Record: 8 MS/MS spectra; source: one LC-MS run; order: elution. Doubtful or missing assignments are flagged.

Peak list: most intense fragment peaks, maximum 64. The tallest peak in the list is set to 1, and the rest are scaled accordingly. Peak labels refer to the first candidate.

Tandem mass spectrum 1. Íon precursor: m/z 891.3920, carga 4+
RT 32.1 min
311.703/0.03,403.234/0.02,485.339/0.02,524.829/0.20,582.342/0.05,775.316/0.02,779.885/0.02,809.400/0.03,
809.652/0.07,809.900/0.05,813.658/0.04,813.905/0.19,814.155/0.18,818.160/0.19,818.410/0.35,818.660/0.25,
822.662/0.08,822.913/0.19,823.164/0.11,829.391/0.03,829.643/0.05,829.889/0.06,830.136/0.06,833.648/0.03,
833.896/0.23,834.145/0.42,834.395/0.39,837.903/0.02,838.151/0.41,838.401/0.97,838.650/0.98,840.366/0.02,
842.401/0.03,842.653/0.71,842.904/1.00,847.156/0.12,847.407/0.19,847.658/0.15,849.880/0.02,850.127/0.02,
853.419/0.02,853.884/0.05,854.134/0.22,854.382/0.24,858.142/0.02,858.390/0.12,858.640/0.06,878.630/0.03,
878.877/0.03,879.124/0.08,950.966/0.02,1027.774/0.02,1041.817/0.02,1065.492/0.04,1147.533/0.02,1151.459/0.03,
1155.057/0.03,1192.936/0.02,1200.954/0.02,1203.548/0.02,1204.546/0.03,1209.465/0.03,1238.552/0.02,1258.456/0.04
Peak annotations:
m/z 524.829: y_5^2
m/z 582.342: y_6^2
m/z 779.885: y_9^2
m/z 1203.548: y_16^2
m/z 485.339: b_2
m/z 311.703: b_3^2
m/z 403.234: b_5-98^2
m/z 1151.459: b_17-98^2
Putative peptide: [+229.1629]-RVHS[+79.9663]NSS[+79.9663]NYNNNNNNNS[+79.9663]DSNNK[+229.1629]K[+229.1629] (30%) or [+229.1629]-RVHS[+79.9663]NS[+79.9663]SNYNNNNNNNS[+79.9663]DSNNK[+229.1629]K[+229.1629] (25%) or [+229.1629]-RVHS[+79.9663]NS[+79.9663]S[+79.9663]NYNNNNNNNSDSNNK[+229.1629]K[+229.1629] (5%) or [+229.1629]-RVHS[+79.9663]NSSNY[+79.9663]NNNNNNNS[+79.9663]DSNNK[+229.1629]K[+229.1629] (5%)
Precursor neutral mass: 3561.539 Da

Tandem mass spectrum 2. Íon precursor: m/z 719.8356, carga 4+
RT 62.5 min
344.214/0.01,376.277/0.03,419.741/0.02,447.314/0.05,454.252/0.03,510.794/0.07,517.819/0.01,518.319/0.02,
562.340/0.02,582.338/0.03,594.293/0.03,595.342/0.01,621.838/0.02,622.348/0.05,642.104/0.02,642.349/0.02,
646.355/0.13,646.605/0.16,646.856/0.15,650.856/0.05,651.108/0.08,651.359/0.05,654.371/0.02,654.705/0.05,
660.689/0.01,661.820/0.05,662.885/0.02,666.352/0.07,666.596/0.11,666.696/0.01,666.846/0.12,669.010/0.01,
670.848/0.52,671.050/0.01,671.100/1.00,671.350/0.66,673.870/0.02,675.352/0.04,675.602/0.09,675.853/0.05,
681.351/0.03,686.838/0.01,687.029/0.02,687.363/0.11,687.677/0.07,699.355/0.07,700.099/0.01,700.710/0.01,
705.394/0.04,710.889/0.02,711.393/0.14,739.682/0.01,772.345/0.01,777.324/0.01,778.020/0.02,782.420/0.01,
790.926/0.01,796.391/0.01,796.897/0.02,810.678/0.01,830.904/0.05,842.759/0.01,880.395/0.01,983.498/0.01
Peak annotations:
m/z 376.277: y_1
m/z 447.314: y_2
m/z 562.340: y_3
m/z 517.819: y_5^2
m/z 582.338: y_6^2
m/z 796.391: y_9^2
m/z 595.342: b_3
m/z 419.741: b_5^2
m/z 772.345: b_14^3
m/z 810.678: b_15^3
m/z 673.870: y_8-98^2
m/z 830.904: y_10-98^2
m/z 454.252: b_6-98^2
m/z 510.794: b_7-98^2
m/z 594.293: b_8-98^2
m/z 518.319: y_5^2 13C
m/z 796.897: y_9^2 13C
Putative peptide: [+229.1629]-EHVSRS[+79.9663]IS[+79.9663]FNS[+79.9663]EK[+229.1629]DDAK[+229.1629] (65%) or [+229.1629]-EHVS[+79.9663]RSIS[+79.9663]FNS[+79.9663]EK[+229.1629]DDAK[+229.1629] (15%)
Precursor neutral mass: 2875.313 Da

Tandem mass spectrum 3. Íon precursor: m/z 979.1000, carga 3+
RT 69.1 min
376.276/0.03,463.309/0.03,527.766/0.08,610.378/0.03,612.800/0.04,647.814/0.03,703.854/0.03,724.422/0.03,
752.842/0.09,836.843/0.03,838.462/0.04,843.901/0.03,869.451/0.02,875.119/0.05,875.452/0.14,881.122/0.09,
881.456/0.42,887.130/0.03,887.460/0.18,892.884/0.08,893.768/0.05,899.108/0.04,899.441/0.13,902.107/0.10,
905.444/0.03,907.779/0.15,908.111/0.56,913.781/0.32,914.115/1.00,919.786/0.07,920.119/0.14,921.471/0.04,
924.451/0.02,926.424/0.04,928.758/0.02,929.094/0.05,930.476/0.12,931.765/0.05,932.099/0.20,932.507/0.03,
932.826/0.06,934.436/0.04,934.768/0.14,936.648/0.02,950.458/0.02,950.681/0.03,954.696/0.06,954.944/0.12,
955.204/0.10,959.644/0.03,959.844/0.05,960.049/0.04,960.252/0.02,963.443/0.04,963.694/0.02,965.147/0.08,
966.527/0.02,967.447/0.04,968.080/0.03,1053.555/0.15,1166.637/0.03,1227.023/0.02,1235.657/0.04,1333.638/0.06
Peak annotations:
m/z 376.276: y_1
m/z 463.309: y_2
m/z 610.378: y_3
m/z 724.422: y_4
m/z 838.462: y_5
m/z 966.527: y_6
m/z 1053.555: y_7
m/z 1166.637: y_8
m/z 1333.638: y_9
m/z 527.766: b_7^2
m/z 1235.657: y_9-98
m/z 612.800: b_9-98^2
m/z 752.842: b_11-98^2
m/z 892.884: b_13-98^2
Putative peptide: [+229.1629]-RTNSHNDTS[+79.9663]S[+79.9663]LS[+79.9663]ISQNNFSK[+229.1629] (65%) or [+229.1629]-RTNSHNDT[+79.9663]SS[+79.9663]LS[+79.9663]ISQNNFSK[+229.1629] (20%)
Precursor neutral mass: 2934.278 Da

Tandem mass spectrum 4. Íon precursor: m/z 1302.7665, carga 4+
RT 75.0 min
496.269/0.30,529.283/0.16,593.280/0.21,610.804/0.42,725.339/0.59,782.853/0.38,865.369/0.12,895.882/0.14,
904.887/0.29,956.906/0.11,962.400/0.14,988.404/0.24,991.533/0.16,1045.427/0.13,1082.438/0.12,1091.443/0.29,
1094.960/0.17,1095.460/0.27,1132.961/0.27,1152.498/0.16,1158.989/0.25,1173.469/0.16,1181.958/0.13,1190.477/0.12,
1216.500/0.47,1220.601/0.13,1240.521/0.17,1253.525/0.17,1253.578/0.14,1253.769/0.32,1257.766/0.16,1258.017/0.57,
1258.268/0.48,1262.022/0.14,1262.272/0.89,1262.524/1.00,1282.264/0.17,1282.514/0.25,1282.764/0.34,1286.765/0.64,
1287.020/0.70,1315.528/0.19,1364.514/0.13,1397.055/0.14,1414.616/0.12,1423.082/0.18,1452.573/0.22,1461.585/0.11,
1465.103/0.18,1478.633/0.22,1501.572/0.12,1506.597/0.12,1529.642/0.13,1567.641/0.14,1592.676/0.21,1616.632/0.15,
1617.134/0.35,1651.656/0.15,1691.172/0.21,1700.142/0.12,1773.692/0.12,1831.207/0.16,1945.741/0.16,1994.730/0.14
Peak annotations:
m/z 991.533: y_6
m/z 496.269: y_6^2
m/z 1220.601: y_8
m/z 610.804: y_8^2
m/z 725.339: y_10^2
m/z 782.853: y_11^2
m/z 904.887: y_13^2
m/z 962.400: y_14^2
m/z 1091.443: y_16^2
m/z 1181.958: y_17^2
m/z 1364.514: y_20^2
m/z 1616.632: y_24^2
m/z 593.280: b_3
m/z 1216.500: b_9
m/z 1478.633: b_11
m/z 1592.676: b_12
m/z 865.369: b_13^2
m/z 988.404: b_15^2
m/z 1045.427: b_16^2
m/z 1094.960: b_17^2
m/z 1158.989: b_18^2
m/z 1240.521: b_19^2
m/z 1423.082: b_22^2
m/z 1700.142: b_26^2
m/z 895.882: y_13-18^2
m/z 1082.438: y_16-18^2
m/z 1132.961: y_17-98^2
m/z 1190.477: y_18-98^2
m/z 1315.528: y_20-98^2
m/z 1397.055: y_21-98^2
m/z 1501.572: y_22-17^2
m/z 1567.641: y_24-98^2
m/z 529.283: b_3-64
m/z 1152.498: b_9-64
m/z 1095.460: b_17^2 13C
m/z 1617.134: y_24^2 13C
Putative peptide: [+229.1629]-TM[+15.9949]DSSNGYDYVNHMDNVQYSYDT[+79.9663]EEDEDDNDNDNC[+57.0215]RGQK[+229.1629] isolated at M+1 (98%)
Calculated monoisotopic mass: 5206.0338 Da
Bond coverage: 18 of 38
Precursor neutral mass: 5207.037 Da (M+1 peak)
Stretches of unproven order: T1-D3, S4-D9, Y10-V11, M14-D15, S20-D22, E27-D28, N30-D31, N32-D33, N34-K39

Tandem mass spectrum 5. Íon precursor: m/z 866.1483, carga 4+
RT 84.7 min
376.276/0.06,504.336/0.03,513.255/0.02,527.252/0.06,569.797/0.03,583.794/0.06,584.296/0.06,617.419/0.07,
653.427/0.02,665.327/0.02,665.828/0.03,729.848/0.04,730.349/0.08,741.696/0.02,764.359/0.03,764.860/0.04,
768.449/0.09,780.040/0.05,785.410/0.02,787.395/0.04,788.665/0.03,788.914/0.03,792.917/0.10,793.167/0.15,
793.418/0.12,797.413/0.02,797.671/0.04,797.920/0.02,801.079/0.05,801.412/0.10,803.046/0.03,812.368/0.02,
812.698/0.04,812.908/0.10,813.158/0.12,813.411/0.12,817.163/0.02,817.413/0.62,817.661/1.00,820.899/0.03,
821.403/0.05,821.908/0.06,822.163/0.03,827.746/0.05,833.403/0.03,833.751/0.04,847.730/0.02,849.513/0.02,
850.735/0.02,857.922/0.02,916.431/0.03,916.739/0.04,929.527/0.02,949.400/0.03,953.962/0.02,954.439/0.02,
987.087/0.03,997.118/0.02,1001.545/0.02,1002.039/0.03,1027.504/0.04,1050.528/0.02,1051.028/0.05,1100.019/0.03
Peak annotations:
m/z 376.276: y_1
m/z 504.336: y_2
m/z 617.419: y_3
m/z 1027.504: y_6
m/z 787.395: b_4
m/z 916.431: b_5
m/z 527.252: b_6^2
m/z 583.794: b_7^2
m/z 665.327: b_8^2
m/z 729.848: b_9^2
m/z 812.368: b_15^3
m/z 929.527: y_6-98
m/z 764.359: b_10-98^2
m/z 820.899: b_11-98^2
m/z 584.296: b_7^2 13C
m/z 665.828: b_8^2 13C
m/z 764.860: b_10-98^2 13C
m/z 812.698: b_15^3 13C
Putative peptide: [+229.1629]-QYHEEHIYES[+79.9663]LGS[+79.9663]K[+229.1629]DS[+79.9663]QDLQK[+229.1629] (98%)
Calculated monoisotopic mass: 3460.5599 Da
Bond coverage: 10 of 20
Precursor neutral mass: 3460.564 Da
Stretches of unproven order: Q1-E4, S10-D15, S16-D18

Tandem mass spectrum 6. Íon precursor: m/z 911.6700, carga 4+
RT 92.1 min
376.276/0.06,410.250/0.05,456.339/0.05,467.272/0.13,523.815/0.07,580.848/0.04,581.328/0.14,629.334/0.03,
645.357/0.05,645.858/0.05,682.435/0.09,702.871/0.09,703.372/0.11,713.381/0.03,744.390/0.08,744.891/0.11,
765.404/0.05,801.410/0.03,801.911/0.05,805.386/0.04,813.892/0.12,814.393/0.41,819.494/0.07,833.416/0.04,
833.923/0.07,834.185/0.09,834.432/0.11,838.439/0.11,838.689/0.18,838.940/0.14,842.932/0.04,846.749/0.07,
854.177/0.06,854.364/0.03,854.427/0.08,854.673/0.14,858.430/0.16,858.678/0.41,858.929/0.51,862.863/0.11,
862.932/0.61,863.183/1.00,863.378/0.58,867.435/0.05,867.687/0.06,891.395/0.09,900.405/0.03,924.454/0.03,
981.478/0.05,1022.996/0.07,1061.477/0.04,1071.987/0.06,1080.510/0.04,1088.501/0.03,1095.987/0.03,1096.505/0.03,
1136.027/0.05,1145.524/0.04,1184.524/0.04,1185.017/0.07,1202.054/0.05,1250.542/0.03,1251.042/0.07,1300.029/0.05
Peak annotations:
m/z 376.276: y_1
m/z 900.405: y_5
m/z 629.334: y_6^2
m/z 456.339: b_2
m/z 682.435: b_4
m/z 819.494: b_5
m/z 410.250: b_5^2
m/z 467.272: b_6^2
m/z 523.815: b_7^2
m/z 581.328: b_8^2
m/z 645.357: b_9^2
m/z 702.871: b_10^2
m/z 713.381: y_8-98^2
m/z 1250.542: y_16-98^2
m/z 744.390: b_11-98^2
m/z 801.410: b_12-98^2
m/z 645.858: b_9^2 13C
m/z 703.372: b_10^2 13C
m/z 744.891: b_11-98^2 13C
m/z 801.911: b_12-98^2 13C
m/z 1251.042: y_16-98^2 13C
Putative peptide: [+229.1629]-ILPEHNIDQDT[+79.9663]NYEES[+79.9663]VK[+229.1629]NENS[+79.9663]K[+229.1629] (95%)
Calculated monoisotopic mass: 3642.6502 Da
Bond coverage: 11 of 22
Precursor neutral mass: 3642.651 Da
Stretches of unproven order: I1-L2, P3-E4, T11-V17, N19-S22

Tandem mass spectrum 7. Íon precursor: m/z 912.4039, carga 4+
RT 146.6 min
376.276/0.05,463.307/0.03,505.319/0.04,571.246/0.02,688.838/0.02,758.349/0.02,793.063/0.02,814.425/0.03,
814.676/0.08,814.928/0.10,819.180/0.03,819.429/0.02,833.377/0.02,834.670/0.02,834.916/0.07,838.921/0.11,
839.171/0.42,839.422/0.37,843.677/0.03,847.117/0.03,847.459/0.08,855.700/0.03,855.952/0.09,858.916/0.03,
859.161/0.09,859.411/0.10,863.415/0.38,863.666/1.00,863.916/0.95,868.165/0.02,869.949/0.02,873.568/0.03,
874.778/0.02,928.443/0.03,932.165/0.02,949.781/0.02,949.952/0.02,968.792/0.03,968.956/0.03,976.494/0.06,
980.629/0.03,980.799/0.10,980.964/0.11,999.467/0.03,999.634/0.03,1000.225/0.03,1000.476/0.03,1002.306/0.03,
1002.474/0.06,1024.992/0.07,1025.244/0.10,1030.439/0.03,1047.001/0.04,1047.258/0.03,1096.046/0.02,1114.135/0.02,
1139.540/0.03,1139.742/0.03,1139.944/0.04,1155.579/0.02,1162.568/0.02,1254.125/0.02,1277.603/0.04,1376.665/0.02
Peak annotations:
m/z 376.276: y_1
m/z 976.494: b_7
m/z 1162.568: b_8
m/z 1277.603: b_9
m/z 1376.665: b_10
m/z 571.246: y_7-98^2
m/z 833.377: y_9-98^2
m/z 1030.439: y_12-98^2
m/z 1155.579: b_16-98^2
Putative peptide: [+229.1629]-FVGENEAWDVIS[+79.9663]NIS[+79.9663]K[+229.1629]YS[+79.9663]S[+79.9663]DNHK[+229.1629] (60%) or [+229.1629]-FVGENEAWDVIS[+79.9663]NIS[+79.9663]K[+229.1629]Y[+79.9663]SS[+79.9663]DNHK[+229.1629] (15%) or [+229.1629]-FVGENEAWDVIS[+79.9663]NIS[+79.9663]K[+229.1629]Y[+79.9663]S[+79.9663]SDNHK[+229.1629] (10%)
Precursor neutral mass: 3645.586 Da

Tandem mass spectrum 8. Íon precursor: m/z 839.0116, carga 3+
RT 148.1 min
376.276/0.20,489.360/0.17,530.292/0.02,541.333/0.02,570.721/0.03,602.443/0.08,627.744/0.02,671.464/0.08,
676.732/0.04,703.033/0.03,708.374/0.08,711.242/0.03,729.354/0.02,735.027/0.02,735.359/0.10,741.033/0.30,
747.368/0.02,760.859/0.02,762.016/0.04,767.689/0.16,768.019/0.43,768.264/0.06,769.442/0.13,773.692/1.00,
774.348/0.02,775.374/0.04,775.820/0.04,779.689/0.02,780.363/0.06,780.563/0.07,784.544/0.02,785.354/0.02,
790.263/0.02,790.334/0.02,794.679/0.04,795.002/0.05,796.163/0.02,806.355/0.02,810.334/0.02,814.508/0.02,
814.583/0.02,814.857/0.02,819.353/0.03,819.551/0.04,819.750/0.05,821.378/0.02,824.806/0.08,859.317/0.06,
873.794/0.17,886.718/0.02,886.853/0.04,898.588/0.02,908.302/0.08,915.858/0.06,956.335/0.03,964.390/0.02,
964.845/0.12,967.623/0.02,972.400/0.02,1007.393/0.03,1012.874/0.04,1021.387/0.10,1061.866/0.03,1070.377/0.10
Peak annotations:
m/z 376.276: y_1
m/z 489.360: y_2
m/z 602.443: y_3
m/z 769.442: y_4
m/z 530.292: b_2
m/z 775.374: b_4
m/z 676.732: b_8^2
m/z 873.794: b_11^2
m/z 1070.377: b_14^2
m/z 671.464: y_4-98
m/z 784.544: y_5-98
m/z 898.588: y_6-98
m/z 570.721: b_7-98^2
m/z 627.744: b_8-98^2
m/z 711.242: b_9-98^2
m/z 768.264: b_10-98^2
m/z 824.806: b_11-98^2
m/z 908.302: b_12-98^2
m/z 964.845: b_13-98^2
m/z 1021.387: b_14-98^2
m/z 1061.866: b_14-17^2
m/z 806.355: parent-98^3
Putative peptide: [+229.1629]-YHMNS[+79.9663]S[+79.9663]ENS[+79.9663]NLS[+79.9663]LLK[+229.1629] (95%)
Calculated monoisotopic mass: 2514.0111 Da
Bond coverage: 7 of 14
Precursor neutral mass: 2514.013 Da
Stretches of unproven order: Y1-H2, M3-N4, S5-N8, S9-L11

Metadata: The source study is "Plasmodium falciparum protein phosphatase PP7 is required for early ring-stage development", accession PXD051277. The sample originates from Plasmodium falciparum 3D7. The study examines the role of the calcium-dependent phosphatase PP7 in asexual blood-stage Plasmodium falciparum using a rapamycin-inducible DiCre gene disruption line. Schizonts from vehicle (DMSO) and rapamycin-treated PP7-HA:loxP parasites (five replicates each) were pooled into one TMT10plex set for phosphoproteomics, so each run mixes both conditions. Sample conditions: strain: 3D7 DiCre PP7-HA:loxP; material: schizonts (saponin-lysed parasite pellet); medium: RPMI 1640 with Albumax II in human erythrocytes; extract: SMOAC phosphopeptide enrichment, basic reversed-phase fractionation; tmt channels: vehicle (DMSO) vs rapamycin-induced PP7 disruption, 5 each; fraction: fraction 4. Protease: trypsin. The spectra come from Orbitrap Eclipse, and fragmentation was by CID.